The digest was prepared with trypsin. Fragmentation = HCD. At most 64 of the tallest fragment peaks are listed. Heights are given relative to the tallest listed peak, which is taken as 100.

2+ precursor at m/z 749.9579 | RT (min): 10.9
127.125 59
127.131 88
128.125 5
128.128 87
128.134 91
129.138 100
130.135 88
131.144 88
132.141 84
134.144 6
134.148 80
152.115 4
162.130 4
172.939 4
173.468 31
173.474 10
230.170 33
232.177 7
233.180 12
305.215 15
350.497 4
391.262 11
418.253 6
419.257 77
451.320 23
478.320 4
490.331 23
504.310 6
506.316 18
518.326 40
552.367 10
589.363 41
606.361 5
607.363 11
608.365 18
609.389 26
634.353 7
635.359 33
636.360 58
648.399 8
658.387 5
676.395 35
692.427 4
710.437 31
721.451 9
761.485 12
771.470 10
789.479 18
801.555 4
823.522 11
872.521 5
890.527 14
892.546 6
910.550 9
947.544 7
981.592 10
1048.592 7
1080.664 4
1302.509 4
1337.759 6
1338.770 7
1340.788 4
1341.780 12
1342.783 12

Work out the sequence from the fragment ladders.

Taking the precursor at m/z 749.9579 with its charge of 2+, we get a neutral mass of 1497.901 Da.

For the y series, read from the C-terminus and start from water plus a proton (19.018):
y1 451.320: +432.302 = K(+304.21)
y2 552.367: +101.047 = T
y3 609.389: +57.022 = G
y4 710.437: +101.048 = T
y5 823.522: +113.085 = L/I
y6 910.550: +87.028 = S
y7 981.592: +71.042 = A
y8 1080.664: +99.072 = V
The gap from the last y ion to the whole peptide (MH+) is 418.24, which corresponds to N with the terminal +304.21

b ions read from the N-terminal end; the starting point is a proton (1.007):
b1 419.257: +418.250 = N with the terminal +304.21
b2 518.326: +99.069 = V
b3 589.363: +71.037 = A
b4 676.395: +87.032 = S
b5 789.479: +113.084 = L/I
b6 890.527: +101.048 = T
b7 947.544: +57.017 = G
b8 1048.592: +101.048 = T
The last b ion falls 432.31 short of MH+ minus water, which corresponds to K(+304.21)

The assignment is (itraq8)-NVASLTGTK(itraq8), and calculation gives its mass as 1497.898 Da. The masses do not tell L from I, so that choice is not read from the ladders.

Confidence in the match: 99%
Peak labels: 305.215 (whole tag); 391.262 (a1+); 419.257 (b1+); 451.320 (y1+); 490.331 (a2+); 518.326 (b2+); 552.367 (y2+); 589.363 (b3+); 609.389 (y3+); 648.399 (a4+); 658.387 (b4-H2O+); 676.395 (b4+); 692.427 (y4-H2O+); 710.437 (y4+); 761.485 (a5+); 771.470 (b5-H2O+); 789.479 (b5+); 823.522 (y5+); 872.521 (b6-H2O+); 890.527 (b6+); 892.546 (y6-H2O+); 910.550 (y6+); 947.544 (b7+); 981.592 (y7+); 1048.592 (b8+); 1080.664 (y8+)